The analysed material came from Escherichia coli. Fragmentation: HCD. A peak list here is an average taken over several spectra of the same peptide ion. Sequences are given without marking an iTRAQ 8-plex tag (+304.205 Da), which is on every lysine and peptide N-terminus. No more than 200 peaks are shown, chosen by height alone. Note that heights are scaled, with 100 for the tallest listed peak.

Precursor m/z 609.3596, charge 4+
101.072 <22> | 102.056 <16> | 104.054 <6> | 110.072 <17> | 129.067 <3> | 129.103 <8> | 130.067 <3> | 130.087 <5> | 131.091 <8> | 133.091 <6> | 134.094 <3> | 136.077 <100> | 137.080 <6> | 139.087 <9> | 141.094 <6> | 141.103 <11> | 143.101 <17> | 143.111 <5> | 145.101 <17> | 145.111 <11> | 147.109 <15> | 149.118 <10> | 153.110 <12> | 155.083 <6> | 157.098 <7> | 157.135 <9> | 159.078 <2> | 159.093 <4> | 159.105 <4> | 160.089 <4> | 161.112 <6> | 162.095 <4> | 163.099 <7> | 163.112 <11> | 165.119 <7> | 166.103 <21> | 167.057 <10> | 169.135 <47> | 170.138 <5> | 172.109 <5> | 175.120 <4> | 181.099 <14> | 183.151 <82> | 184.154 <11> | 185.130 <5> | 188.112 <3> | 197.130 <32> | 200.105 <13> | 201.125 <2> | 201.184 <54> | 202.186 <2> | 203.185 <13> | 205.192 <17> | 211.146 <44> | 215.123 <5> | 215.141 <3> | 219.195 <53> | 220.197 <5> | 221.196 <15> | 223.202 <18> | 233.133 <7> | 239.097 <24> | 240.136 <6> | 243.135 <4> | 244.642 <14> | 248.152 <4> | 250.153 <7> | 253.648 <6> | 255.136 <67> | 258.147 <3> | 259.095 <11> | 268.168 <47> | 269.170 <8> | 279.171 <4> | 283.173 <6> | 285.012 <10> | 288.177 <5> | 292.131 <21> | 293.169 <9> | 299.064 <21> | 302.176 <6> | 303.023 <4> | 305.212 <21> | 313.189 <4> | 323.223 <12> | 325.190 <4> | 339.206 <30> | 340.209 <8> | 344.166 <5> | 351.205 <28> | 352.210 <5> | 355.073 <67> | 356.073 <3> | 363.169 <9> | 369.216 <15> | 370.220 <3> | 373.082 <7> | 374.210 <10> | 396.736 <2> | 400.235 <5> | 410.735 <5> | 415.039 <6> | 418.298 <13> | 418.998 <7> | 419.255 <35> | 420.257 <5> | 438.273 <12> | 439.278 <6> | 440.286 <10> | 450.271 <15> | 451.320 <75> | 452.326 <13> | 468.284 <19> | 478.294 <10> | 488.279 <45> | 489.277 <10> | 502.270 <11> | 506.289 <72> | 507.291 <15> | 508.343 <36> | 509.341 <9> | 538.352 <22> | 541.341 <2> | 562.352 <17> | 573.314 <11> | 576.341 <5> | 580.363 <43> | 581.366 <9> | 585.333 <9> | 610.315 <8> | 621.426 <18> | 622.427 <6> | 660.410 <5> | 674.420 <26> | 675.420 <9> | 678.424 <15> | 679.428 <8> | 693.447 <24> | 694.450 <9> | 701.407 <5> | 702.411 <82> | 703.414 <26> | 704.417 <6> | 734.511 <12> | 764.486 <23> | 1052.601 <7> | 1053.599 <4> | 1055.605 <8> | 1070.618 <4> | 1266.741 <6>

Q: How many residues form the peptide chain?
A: Residue count: 17.

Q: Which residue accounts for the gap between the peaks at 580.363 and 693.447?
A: The spacing comes out at 113.084. That corresponds to leucine or isoleucine (L/I), residue mass 113.084.

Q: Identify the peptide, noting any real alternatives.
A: NSPVPIGTVPIYQALEK
Estimated confidence: very strong

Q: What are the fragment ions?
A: immonium Q (101.07); immonium E (102.06); immonium Y (136.08); immonium Y isotope (137.08); int(GTV-H2O) (240.14); int(GTV) (258.15); int(PIG) (268.17); int(PIG) isotope (269.17); cleaved tag (305.21); int(QAL) (313.19); int(YQA) (363.17); int(PIGT) (369.22); int(PIGT) isotope (370.22); int(PIY) (374.21); b1 (419.26); b1 isotope (420.26); y1 (451.32); y1 isotope (452.33); int(PIGTV) (468.28); a2 (478.29); b2-H2O (488.28); b2-H2O isotope (489.28); int(PIYQ) (502.27); b2 (506.29); b2 isotope (507.29); y2-H2O (562.35); int(PIYQA) (573.31); y7-NH3 2+ (576.34); y2 (580.36); y2 isotope (581.37); b3-H2O (585.33); a4 (674.42); a4 isotope (675.42); y3 (693.45); y3 isotope (694.45); b4 (702.41); b4 isotope (703.41); b4 2nd isotope (704.42); y4 (764.49); b8-H2O (1052.60); b8-H2O isotope (1053.60); y6 (1055.61); b8 (1070.62); b10 (1266.74)